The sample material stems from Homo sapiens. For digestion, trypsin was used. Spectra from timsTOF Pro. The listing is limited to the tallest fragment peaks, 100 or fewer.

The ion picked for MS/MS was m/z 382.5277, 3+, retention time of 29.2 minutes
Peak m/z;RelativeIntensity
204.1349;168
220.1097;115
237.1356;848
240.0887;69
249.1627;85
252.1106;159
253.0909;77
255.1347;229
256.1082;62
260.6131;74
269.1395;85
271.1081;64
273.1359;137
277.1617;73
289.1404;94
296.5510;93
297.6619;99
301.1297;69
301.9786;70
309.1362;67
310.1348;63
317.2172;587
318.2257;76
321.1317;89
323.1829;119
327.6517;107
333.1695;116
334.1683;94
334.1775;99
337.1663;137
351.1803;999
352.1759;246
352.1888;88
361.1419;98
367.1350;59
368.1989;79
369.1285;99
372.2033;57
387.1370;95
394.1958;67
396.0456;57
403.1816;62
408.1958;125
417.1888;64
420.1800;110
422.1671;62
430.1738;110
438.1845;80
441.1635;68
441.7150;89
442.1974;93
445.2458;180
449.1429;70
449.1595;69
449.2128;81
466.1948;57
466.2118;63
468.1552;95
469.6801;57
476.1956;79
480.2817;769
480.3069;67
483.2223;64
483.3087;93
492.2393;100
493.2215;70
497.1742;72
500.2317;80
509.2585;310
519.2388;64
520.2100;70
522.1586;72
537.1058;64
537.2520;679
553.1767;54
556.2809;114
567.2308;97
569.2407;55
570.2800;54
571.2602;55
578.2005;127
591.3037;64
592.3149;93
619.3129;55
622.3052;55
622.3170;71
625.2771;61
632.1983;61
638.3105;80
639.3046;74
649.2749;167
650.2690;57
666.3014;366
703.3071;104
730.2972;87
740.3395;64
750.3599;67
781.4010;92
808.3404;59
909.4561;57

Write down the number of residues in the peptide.
The peptide is 9 residues long.

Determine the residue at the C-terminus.
Lysine, symbol K.

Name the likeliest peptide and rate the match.
1) VHNWEYLGK	confident, 99%

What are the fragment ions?
204.1349 y2; 237.1356 b2; 252.1106 HN internal; 273.1359 NW-CO internal; 301.1297 NW internal; 317.2172 y3; 323.1829 a3; 333.1695 b3-H2O; 334.1775 YLG internal; 351.1803 b3; 430.1738 NWE internal; 480.2817 y4; 500.2317 b8^2; 519.2388 b4-H2O; 537.2520 b4; 567.2308 HNWE internal; 591.3037 y5-H2O; 638.3105 a5; 649.2749 b5-NH3; 666.3014 b5; 909.4561 y7

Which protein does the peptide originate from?
V-type proton ATPase subunit H (ATP6V1H, Q9UI12), residues 461 to 469.

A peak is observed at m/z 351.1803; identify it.
The peak at m/z 351.1803 is assigned to b3, which represents the first 3 residues (VHN), charge 1+.

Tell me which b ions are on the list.
b2, b3, b4, b5 and b8.

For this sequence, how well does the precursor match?
Computed m/z 382.5295, giving -4.6 ppm error.